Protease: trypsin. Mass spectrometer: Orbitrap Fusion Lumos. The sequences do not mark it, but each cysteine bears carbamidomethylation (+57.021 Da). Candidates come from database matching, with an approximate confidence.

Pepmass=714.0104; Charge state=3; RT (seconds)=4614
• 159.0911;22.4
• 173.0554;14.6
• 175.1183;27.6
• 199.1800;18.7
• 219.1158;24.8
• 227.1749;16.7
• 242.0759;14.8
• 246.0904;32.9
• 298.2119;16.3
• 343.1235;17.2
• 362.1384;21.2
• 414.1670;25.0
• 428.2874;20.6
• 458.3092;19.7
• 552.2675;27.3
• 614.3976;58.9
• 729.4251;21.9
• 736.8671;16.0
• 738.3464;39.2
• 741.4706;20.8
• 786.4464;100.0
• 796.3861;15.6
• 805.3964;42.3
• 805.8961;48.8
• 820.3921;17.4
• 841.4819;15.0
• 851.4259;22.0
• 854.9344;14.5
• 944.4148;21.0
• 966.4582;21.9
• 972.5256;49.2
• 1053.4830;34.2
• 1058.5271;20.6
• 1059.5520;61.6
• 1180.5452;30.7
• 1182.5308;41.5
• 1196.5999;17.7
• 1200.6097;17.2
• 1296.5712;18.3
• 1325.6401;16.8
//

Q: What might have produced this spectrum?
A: DGSTAVHFEHSWGDGVAVLR (99%)

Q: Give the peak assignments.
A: 175.1183 y1 +R | 458.3092 y4 +AVL | 614.3976 y6 +GV | 729.4251 y7 +D | 786.4464 y8 +G | 972.5256 y9 +W | 1059.5520 y10 +S | 736.8671 y13^2 +FEH | 805.3964 y14^2 +H | 854.9344 y15^2 +V | 173.0554 b2 +DG | 944.4148 b9 | 796.3861 y14-H2O^2 | 242.0759 b3-H2O | 343.1235 b4-H2O | 159.0911 imm W | 805.8961 y14^2 iso1

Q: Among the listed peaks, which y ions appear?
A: y1, y4, y6, y7, y8, y9, y10, y13, y14 and y15.

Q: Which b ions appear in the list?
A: b2 and b9.

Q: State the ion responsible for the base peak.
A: What appears at m/z 786.4464 is y8, namely the last 8 residues (GDGVAVLR), charge 1+.